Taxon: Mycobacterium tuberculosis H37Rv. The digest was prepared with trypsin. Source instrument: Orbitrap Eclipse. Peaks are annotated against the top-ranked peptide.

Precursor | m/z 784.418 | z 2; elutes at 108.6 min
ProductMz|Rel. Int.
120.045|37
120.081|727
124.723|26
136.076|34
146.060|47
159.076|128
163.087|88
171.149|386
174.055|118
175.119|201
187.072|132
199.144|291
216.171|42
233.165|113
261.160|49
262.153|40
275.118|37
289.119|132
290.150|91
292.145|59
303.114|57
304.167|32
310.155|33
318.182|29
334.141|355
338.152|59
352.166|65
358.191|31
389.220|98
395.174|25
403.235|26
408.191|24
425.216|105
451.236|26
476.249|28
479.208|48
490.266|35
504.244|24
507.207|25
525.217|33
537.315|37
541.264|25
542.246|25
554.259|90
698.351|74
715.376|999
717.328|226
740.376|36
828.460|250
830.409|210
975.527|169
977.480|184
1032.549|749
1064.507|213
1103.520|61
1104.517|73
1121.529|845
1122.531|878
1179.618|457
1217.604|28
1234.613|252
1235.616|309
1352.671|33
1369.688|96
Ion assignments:
175.119 y1 +R
290.150 y2 +D
403.235 y3 +I
490.266 y4 +S
715.376 y6 +PQ
358.191 y6 2+
828.460 y7 +I
975.527 y8 +F
1032.549 y9 +G
1179.618 y10 +F
1369.688 y11 +W[Trp->Kynurenin]
199.144 b2 +VV
389.220 b3 +W[Trp->Kynurenin]
740.376 b6 +FGF
698.351 y6-NH3
1352.671 y11-NH3
171.149 a2
233.165 int. FI-CO
261.160 int. FI
310.155 int. W[Trp->Kynurenin]F-CO
318.182 int. GFI
338.152 int. W[Trp->Kynurenin]F
352.166 int. FGF
395.174 int. W[Trp->Kynurenin]FG
541.264 int. PQSID
120.081 immonium F
Top hit: VVW[Trp->Kynurenin]FGFIPQSIDR, 0.90
Modifications: oxidation to kynurenine on W3
Chemical formula: C75H110N18O19
Share of listed intensity explained: 50%
Protein: Possible dioxygenase (Rv3161c, O53311)
Organism: Mycobacterium tuberculosis
Precursor neutral mass: 1566.821 Da
Order taken from the database: P8-Q9